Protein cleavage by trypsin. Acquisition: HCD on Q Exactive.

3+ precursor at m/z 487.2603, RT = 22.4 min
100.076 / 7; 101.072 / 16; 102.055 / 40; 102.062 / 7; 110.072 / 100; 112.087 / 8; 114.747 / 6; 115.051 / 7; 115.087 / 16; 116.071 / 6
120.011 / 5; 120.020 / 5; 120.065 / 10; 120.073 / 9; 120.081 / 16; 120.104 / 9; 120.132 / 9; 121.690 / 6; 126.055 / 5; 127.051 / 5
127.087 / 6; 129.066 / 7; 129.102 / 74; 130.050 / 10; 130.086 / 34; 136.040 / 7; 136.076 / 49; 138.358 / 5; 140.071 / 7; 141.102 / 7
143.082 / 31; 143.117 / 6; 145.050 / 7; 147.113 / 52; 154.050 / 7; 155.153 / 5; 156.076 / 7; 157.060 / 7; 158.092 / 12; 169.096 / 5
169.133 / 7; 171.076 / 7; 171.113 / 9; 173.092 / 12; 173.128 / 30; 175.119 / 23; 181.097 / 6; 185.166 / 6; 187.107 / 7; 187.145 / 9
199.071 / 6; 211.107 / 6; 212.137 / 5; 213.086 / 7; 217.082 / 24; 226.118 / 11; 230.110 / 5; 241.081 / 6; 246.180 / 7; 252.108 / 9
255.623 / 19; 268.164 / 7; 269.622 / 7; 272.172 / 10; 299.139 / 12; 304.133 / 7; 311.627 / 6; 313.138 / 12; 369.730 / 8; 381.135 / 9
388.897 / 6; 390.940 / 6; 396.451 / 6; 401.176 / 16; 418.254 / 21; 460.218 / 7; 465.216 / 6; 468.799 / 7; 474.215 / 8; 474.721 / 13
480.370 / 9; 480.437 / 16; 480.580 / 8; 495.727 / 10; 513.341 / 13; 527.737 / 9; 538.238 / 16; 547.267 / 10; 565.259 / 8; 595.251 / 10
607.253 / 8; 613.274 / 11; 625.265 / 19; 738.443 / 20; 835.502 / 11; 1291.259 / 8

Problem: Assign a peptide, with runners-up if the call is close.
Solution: REDHSPPQPVAVK (confidence 0.99)

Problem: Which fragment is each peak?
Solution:
imm. Q	101.072
imm. E	102.055
imm. H	110.072
imm. R-NH3	112.087
y1-H2O	129.102
y1-NH3	130.086
y1	147.113
y2	246.180
int. PVA	268.164
b4++	269.622
b5-H2O++	304.133
b5++	313.138
y7++	369.730
b3	401.176
y8++	418.254
b8-H2O++	465.216
b8++	474.215
y5	513.341
b4	538.238
b5-H2O	607.253
b5	625.265
y7	738.443
y8	835.502

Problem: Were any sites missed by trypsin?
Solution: No cut occurred after R1, so the count is 1.

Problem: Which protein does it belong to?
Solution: Traffic jam, isoform C (tj, M9PG80), residues 48 to 60 (other genes whose proteins hold it: 1).

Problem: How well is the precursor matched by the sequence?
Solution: Theoretical m/z = 487.2599, thus error = +0.8 ppm.